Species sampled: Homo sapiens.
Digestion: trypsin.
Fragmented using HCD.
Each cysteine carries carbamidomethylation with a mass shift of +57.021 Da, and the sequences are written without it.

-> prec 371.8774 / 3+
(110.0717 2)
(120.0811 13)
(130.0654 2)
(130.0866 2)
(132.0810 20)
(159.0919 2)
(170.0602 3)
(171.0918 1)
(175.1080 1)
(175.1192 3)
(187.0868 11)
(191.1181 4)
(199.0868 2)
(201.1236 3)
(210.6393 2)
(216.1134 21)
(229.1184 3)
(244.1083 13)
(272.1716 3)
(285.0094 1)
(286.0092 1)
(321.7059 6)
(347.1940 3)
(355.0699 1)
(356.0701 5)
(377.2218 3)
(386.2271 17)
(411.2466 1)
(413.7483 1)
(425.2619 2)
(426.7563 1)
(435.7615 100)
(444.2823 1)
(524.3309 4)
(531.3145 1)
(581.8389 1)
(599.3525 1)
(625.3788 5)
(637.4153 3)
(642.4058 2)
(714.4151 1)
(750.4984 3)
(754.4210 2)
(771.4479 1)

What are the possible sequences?
#1 GWVETLRPR - 0.99

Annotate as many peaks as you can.
  159.0919 W immonium
  175.1192 y1
  201.1236 internal-VE-CO
  216.1134 a2
  229.1184 internal-VE
  244.1083 b2
  272.1716 y2
  321.7059 y5++
  377.2218 y6-H2O++
  386.2271 y6++
  411.2466 y3-NH3
  426.7563 y7-H2O++
  435.7615 y7++
  524.3309 y4-NH3
  625.3788 y5-NH3
  642.4058 y5
  754.4210 y6-NH3
  771.4479 y6